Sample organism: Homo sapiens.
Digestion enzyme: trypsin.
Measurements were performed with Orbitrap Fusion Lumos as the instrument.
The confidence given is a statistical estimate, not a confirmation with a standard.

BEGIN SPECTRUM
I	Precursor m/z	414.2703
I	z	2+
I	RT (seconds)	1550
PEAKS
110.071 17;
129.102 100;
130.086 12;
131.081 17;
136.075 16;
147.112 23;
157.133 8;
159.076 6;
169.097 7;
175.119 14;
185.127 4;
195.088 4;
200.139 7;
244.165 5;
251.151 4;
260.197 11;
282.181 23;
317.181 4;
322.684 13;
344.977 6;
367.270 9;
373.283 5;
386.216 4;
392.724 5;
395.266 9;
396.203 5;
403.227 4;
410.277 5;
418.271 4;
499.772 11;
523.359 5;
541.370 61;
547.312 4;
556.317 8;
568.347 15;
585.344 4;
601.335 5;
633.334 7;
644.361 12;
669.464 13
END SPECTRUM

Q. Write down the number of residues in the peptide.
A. 8 residues.

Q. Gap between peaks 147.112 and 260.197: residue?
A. The observed gap, 113.085, agrees with the residue mass of leucine or isoleucine (L/I), 113.084.

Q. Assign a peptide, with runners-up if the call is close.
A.
1) SAKPALLK | near certain

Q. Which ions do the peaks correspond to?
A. y1 at 147.112, y2 at 260.197, y3 at 373.283, y5 at 541.370, y6 at 669.464, b2 at 159.076, b6 at 568.347, y1-H2O at 129.102, y1-NH3 at 130.086, a2 at 131.081, int(PAL) at 282.181, int(PALL) at 395.266, int(KPAL) at 410.277

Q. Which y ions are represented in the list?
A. y1, y2, y3, y5 and y6.

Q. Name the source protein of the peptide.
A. Integrin beta-4 (ITGB4, P16144), residues 893 to 900.

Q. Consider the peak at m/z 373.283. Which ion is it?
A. It is y3 at m/z 373.283: the last 3 residues (LLK), charge 1+.